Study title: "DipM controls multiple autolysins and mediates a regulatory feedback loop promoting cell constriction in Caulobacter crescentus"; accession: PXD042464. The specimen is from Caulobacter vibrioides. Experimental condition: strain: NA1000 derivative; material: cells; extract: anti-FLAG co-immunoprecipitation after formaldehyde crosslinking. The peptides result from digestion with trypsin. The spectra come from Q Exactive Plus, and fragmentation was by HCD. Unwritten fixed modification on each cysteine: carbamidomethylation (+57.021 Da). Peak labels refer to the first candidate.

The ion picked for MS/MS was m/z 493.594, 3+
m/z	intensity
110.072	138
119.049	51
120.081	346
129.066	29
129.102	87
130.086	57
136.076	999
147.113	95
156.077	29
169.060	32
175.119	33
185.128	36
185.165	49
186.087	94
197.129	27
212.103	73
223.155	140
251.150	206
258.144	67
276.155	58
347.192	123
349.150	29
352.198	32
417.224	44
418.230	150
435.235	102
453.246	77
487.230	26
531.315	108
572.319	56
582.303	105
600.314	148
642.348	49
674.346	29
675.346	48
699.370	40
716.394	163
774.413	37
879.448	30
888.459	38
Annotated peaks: y_1 147.113 | y_2 276.155 | y_3 347.192 | y_4 418.230 | y_5 531.315 | y_7 716.394 | y_8 879.448 | b_2 251.150 | b_3 352.198 | b_4 453.246 | b_5 600.314 | y_1-H2O 129.102 | y_1-NH3 130.086 | y_2-H2O 258.144 | y_6-NH3 642.348 | y_7-NH3 699.370 | b_4-H2O 435.235 | b_5-H2O 582.303 | a_2 223.155 | a_5 572.319 | int(LA) 185.128 | int(GQ) 186.087 | int(YGQ) 349.150 | imm(H) 110.072 | imm(F) 120.081 | imm(Y) 136.076
Call: HITTFYGQLAAEK (prob. 0.99)
Mods: none
Molecular formula: C68H103N17O20
Theoretical neutral mass: 1477.7565 Da
Matched intensity: 87%
Organism: Caulobacter vibrioides
Residues whose order the peaks leave open: H1-I2, G7-Q8